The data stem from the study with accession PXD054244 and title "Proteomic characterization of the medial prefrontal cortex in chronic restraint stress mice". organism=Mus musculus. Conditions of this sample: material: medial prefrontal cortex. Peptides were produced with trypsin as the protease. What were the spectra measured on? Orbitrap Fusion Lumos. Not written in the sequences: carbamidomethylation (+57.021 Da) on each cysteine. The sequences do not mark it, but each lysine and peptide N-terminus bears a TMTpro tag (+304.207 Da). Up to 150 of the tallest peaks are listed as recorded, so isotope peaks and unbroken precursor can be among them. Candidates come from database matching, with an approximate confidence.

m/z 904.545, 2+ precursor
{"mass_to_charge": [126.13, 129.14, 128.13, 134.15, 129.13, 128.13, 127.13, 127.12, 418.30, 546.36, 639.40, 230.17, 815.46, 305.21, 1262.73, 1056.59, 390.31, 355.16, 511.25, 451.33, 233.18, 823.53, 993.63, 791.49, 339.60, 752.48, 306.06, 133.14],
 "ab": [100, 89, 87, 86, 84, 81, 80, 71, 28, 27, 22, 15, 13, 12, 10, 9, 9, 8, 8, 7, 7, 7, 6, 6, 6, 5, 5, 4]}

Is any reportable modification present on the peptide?
No modifications to list.

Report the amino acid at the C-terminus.
K (lysine).

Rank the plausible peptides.
#1 LQPGDVAAISTK | very high

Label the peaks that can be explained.
126.13 reporter, 129.14 reporter, 128.13 reporter, 134.15 reporter, 129.13 reporter, 128.13 reporter, 127.13 reporter, 127.12 reporter, 418.30 b(1), 546.36 b(2), 639.40 y(3), 815.46 b(5), 305.21 tag ion, 1262.73 y(10), 1056.59 b(8), 390.31 a(1), 511.25 int. PGDVAA, 451.33 y(1), 823.53 y(5), 993.63 y(7), 752.48 y(4), 133.14 reporter